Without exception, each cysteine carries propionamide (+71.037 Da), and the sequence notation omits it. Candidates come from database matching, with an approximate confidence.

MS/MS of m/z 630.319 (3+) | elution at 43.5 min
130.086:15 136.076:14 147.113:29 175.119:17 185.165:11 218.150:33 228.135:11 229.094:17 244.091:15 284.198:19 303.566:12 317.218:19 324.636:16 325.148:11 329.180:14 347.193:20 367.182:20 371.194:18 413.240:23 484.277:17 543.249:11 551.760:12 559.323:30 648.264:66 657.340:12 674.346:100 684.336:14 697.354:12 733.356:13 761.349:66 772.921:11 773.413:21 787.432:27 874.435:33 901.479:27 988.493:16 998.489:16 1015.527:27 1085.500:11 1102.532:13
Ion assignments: 147.113 [y1], 317.218 [y3], 559.323 [y5], 674.346 [y6], 787.432 [y7], 901.479 [y8], 1015.527 [y9], 648.264 [b6], 324.636 [b6 2+], 761.349 [b7], 874.435 [b8], 988.493 [b9], 1102.532 [b10], 551.760 [b10 2+], 130.086 [y1-NH3], 998.489 [y9-NH3], 697.354 [b7-CH4SO], 1085.500 [b10-NH3], 543.249 [b10-NH3 2+], 733.356 [a7], 228.135 [int(LN)], 229.094 [int(NN)], 244.091 [int(GGE)]
Peptide candidates:
1) KGGEM[+15.9949]EILNNIDNQGIK - 99%
PTMs: oxidation on M5
Molecular formula: C78H133N23O29S
Calculated monoisotopic mass: 1887.9360 Da
Explained intensity: 68%
Backbone bonds with an ion: 9 of 16
Source protein: IQ motif containing GTPase activating protein 2 (IQGAP2, A0AAA9TLU6)
Neutral mass: 1887.935 Da
Order taken from the database: K1-E6, N13-Q14, G15-I16

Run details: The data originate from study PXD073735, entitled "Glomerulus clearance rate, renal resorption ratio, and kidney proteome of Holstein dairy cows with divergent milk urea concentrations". The sample was prepared from Bos taurus. Digestion was done with trypsin. Instrument for these spectra: Q Exactive HF.